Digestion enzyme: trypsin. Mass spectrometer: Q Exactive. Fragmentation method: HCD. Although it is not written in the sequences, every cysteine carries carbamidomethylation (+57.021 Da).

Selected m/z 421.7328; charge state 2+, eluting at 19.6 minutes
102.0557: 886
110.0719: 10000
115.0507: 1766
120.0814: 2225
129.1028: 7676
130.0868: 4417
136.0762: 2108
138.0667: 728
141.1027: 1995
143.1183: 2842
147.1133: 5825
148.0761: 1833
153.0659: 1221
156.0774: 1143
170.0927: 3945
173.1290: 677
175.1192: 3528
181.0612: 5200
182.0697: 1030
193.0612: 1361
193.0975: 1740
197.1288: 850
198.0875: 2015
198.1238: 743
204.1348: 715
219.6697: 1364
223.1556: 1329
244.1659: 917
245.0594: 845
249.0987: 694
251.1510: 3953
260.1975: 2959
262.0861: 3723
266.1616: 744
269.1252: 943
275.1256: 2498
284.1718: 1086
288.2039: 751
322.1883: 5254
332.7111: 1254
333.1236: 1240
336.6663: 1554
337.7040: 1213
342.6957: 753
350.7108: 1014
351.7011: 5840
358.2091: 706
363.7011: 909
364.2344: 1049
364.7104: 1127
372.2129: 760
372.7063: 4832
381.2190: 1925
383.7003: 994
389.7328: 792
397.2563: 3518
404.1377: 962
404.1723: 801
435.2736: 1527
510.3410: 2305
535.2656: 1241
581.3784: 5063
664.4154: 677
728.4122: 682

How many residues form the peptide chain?
Its length is 7 residues.

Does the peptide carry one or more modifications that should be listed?
Yes (oxidation on M2).

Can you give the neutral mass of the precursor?
841.451 Da, i.e. (m/z − 1.00728) × 2.

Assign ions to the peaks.
110.0719: immonium H | 129.1028: y1-H2O | 147.1133: y1 | 322.1883: int. ALH | 581.3784: y5 | 130.0868: y1-NH3 | 262.0861: b2 | 397.2563: y3 | 260.1975: y2 | 510.3410: y4 | 198.0875: b2-CH4SO | 435.2736: int. ALHL | 332.7111: y6-CH4SO^2+ | 333.1236: b3 | 364.7104: y6^2+ | 364.2344: int. LHL | 269.1252: b3-CH4SO | 245.0594: b2-NH3 | 389.7328: precursor-CH4SO^2+ | 728.4122: y6 | 664.4154: y6-CH4SO

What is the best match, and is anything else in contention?
NM(+15.99)ALHLK, 0.99

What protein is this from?
Girdin (CCDC88A, Q3V6T2), residues 192 to 198.

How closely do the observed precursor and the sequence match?
The computed m/z is 421.7313; the error is therefore +3.6 ppm.

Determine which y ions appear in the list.
y1, y2, y3, y4, y5 and y6.

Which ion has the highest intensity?
Peak m/z 110.0719 -> immonium H: the immonium ion of histidine.